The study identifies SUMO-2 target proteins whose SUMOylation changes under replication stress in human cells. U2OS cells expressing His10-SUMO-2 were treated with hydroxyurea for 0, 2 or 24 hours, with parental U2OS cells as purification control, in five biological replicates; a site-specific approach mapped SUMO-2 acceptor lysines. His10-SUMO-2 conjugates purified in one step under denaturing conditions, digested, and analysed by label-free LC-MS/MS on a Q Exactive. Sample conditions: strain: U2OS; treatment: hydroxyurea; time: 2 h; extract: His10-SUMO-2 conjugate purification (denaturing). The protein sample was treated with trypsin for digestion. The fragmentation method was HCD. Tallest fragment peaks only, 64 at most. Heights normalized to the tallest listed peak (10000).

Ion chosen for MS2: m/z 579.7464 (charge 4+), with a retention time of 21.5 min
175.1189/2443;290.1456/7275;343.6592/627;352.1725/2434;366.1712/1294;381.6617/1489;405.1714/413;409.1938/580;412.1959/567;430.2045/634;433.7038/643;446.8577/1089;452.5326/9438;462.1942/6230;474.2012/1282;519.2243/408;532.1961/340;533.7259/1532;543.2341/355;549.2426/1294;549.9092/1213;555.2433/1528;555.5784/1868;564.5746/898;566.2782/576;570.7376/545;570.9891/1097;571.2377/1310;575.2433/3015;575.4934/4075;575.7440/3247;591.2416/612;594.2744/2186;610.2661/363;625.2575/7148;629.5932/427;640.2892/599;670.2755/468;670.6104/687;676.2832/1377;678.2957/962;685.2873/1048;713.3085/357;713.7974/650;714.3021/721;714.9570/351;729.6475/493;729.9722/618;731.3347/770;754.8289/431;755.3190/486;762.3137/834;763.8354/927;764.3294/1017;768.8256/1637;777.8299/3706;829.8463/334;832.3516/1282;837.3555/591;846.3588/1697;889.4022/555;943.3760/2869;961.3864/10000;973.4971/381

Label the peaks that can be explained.
175.1189 = y1 +R, 290.1456 = y2 +D, 405.1714 = y3 +D, 462.1942 = y4 +G, 625.2575 = y5 +Y, 762.3137 = y6 +H, 381.6617 = y6++, 474.2012 = y8++ +GQ, 678.2957 = y11++ +HRD, 452.5326 = y11+++, 829.8463 = y14++ +MGD, 629.5932 = y16+++ +PM, 729.6475 = y19+++ +GSR, 430.2045 = b4, 846.3588 = b8, 961.3864 = b9 +D, 685.2873 = b12++ +HRD, 713.7974 = b13++ +G, 777.8299 = b14++ +Q, 564.5746 = b15+++ +H, 676.2832 = b18+++ +YGD, 755.3190 = y13-H2O++, 412.1959 = b4-H2O, 640.2892 = b6-H2O, 943.3760 = b9-H2O, 768.8256 = b14-H2O++, 837.3555 = b15-H2O++, 575.2433 = p-H2O++++, 575.4934 = p-NH3++++, 409.1938 = int(DHR), 575.7440 = p-NH3++++ M+1, 714.3021 = b13++ M+1

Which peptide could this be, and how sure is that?
EGSRPMMGDHRDGQHYGDDR
ID confidence: confident

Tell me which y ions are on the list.
y1, y2, y3, y4, y5, y6, y8, y11, y14, y16 and y19.

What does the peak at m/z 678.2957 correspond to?
Assignment for m/z 678.2957: y11++, i.e. the last 11 residues (HRDGQHYGDDR), charge 2+.

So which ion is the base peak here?
The peak at m/z 961.3864 is the ion b9, which here means the first 9 residues (EGSRPMMGD), charge 1+.